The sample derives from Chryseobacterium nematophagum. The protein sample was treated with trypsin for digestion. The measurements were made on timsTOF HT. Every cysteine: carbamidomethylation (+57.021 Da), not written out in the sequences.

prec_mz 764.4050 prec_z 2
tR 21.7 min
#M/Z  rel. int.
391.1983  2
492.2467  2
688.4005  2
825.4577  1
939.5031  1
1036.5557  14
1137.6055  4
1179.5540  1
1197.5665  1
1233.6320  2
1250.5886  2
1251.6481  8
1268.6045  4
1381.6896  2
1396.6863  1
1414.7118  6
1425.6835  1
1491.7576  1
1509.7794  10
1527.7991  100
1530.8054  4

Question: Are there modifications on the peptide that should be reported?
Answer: Negative.

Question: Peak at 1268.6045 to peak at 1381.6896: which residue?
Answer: The match is leucine or isoleucine (L/I): gap 113.0851, residue mass 113.0841.

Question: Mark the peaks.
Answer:
m/z 688.40: y7
m/z 825.46: y8
m/z 939.50: y9
m/z 1036.56: y10
m/z 1137.61: y11
m/z 1251.65: y12
m/z 1414.71: y13
m/z 391.20: b3
m/z 492.25: b4
m/z 1197.57: b11
m/z 1268.60: b12
m/z 1381.69: b13
m/z 1233.63: y12-H2O
m/z 1179.55: b11-H2O
m/z 1250.59: b12-H2O
m/z 1527.80: prec

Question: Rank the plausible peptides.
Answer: IYNTPNHANATAIK
Certainty: high